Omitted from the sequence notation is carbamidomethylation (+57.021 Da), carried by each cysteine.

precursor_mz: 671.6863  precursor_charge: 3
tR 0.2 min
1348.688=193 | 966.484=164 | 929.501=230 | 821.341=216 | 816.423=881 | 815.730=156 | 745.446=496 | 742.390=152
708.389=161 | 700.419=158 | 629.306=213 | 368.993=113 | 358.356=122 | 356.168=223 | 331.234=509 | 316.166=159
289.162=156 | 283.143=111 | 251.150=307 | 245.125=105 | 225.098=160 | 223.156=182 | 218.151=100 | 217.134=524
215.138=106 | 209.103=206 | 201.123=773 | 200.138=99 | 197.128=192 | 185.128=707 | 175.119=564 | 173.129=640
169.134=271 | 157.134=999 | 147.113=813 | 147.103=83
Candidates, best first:
1. VPFAHLYDTSHSLVDLAK, highly likely
Mods: none; Formula: C93H141N23O27; Calculated mass: 2012.0367 Da; Mass error: +0.2 ppm; Intensity explained: 30%; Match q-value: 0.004; Stretches of unproven order: V1-P2, F3-H11, S12-D15
Peak labels: 147.113 y1, 218.151 y2, 331.234 y3, 745.446 y7, 197.128 b2, 200.138 y2-H2O, 201.123 y2-NH3, 169.134 a2, 316.166 int PFA

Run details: Conditions of this sample: organism: Helicobacter pylori. Protein cleavage by trypsin.